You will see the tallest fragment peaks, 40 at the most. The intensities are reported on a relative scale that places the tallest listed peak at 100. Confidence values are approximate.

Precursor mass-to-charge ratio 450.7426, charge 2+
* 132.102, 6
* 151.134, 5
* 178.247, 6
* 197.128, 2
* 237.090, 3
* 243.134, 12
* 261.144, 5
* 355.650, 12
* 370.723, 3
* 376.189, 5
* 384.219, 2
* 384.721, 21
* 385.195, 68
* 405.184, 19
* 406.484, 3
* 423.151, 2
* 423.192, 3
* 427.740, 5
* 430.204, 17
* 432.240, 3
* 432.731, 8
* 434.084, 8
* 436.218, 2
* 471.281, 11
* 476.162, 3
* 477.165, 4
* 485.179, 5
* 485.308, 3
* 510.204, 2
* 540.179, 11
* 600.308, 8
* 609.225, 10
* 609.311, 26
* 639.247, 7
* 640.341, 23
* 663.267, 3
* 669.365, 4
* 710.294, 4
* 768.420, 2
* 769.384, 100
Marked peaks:
y1 +I: 132.102
y2 +E: 261.144
y4 +PL: 471.281
b4: 430.204
b6 +PL: 640.341
b7 +E: 769.384
b7++: 385.195
y2-H2O: 243.134
y7-NH3: 768.420
b7-H2O++: 376.189
Matches:
1. DRSAPLEI (0.90)
Elemental formula: C38H65N11O14 | Cleavages seen: 3 of 7 | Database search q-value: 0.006 | Protein match: Parafibromin (CDC73, Q6P1J9) | Position in protein: 109-116 | Precursor neutral mass: 899.471 Da | Stretches of unproven order: D1-A4, P5-L6

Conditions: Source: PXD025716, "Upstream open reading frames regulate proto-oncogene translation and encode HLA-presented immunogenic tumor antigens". Sample species: Homo sapiens. Recorded for this sample: material: CD34-enriched hematopoietic progenitor cells from mobilized blood; clinical group: benign (no hematological malignancy); extract: HLA class I peptides (W6/32 immunoaffinity); method: nano-LC-MS/MS, Orbitrap Fusion Lumos, CID, positive. These are peptides measured without any protease digest. The fragments were produced by CID.